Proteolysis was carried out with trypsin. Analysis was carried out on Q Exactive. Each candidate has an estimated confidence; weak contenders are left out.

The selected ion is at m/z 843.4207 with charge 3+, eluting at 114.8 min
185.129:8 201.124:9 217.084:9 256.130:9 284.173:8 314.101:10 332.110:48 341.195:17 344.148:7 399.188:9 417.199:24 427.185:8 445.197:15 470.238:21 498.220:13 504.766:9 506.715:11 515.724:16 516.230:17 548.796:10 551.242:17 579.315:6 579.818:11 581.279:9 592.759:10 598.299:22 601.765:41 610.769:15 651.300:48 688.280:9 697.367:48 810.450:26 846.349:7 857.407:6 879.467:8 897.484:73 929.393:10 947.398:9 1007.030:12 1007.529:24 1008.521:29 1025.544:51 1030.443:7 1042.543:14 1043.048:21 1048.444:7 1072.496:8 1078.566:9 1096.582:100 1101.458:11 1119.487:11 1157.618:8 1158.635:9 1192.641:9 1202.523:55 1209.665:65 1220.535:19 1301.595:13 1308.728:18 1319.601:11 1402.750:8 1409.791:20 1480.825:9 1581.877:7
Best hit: TN(deam)DIAGDGTTTATVLAQSIVQEGHK (98%)
Modified residues: deamidation on N2
Precursor mass error: +0.0 ppm
Peak labels:
* 185.129 = int IA
* 201.124 = int TV
* 217.084 = b2
* 284.173 = y2
* 314.101 = b3-H2O
* 332.110 = b3
* 341.195 = y3
* 344.148 = int N(deam)DI
* 417.199 = a4
* 427.185 = b4-H2O
* 445.197 = b4
* 470.238 = y4
* 498.220 = b5-H2O
* 504.766 = y9-NH3^2+
* 516.230 = b5
* 548.796 = y10^2+
* 581.279 = y5-NH3
* 598.299 = y5
* 688.280 = b7
* 697.367 = y6
* 810.450 = y7
* 846.349 = b9
* 879.467 = y8-H2O
* 897.484 = y8
* 929.393 = b10-H2O
* 947.398 = b10
* 1007.030 = y20^2+
* 1007.529 = y9-H2O
* 1008.521 = y9-NH3
* 1025.544 = y9
* 1030.443 = b11-H2O
* 1042.543 = y21^2+
* 1043.048 = y21^2+ 13C
* 1048.444 = b11
* 1078.566 = y10-H2O
* 1096.582 = y10
* 1119.487 = b12
* 1192.641 = y11-NH3
* 1202.523 = b13-H2O
* 1209.665 = y11
* 1220.535 = b13
* 1301.595 = b14-H2O
* 1308.728 = y12
* 1319.601 = b14
* 1409.791 = y13
* 1480.825 = y14
* 1581.877 = y15